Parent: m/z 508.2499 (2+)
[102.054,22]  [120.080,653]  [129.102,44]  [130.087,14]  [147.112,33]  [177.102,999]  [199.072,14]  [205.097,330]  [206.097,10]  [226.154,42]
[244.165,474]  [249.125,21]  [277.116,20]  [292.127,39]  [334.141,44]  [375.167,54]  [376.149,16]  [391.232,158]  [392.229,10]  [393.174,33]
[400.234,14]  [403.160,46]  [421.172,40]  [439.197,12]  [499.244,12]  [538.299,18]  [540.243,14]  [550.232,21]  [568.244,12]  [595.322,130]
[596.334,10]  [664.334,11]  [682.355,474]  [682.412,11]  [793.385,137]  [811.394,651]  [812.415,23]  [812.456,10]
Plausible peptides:
1) GFESGFFPK [99%]
Mods: none
Formula: C50H66N10O13
Theoretical neutral mass: 1014.4811 Da
Error: +4.1 ppm
Observed mass: 1014.485 Da
Order taken from the database: G1-F2
Labelled peaks:
- a2, 177.102
- imm F, 120.080
- y7, 811.394
- y2, 244.165
- y6, 682.355
- b2, 205.097
- y3, 391.232
- y7-H2O, 793.385
- y5, 595.322
- b4-H2O, 403.160
- y1-H2O, 129.102
- b3, 334.141
- y2-H2O, 226.154
- b4, 421.172
- int(SGF), 292.127
- a4, 393.174
- y1, 147.112
- imm E, 102.054
- int(FE), 277.116
- y4, 538.299
- y1-NH3, 130.087
- int(SGFF), 439.197
- parent-H2O 2+, 499.244
- y6-H2O, 664.334

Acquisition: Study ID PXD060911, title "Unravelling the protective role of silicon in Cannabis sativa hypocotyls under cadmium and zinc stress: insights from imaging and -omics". The sample is from Cannabis sativa. The sample: material: hypocotyl; treatment: cadmium + silicon. Proteins were subjected to digestion with trypsin. Measured on TripleTOF 6600 (CID).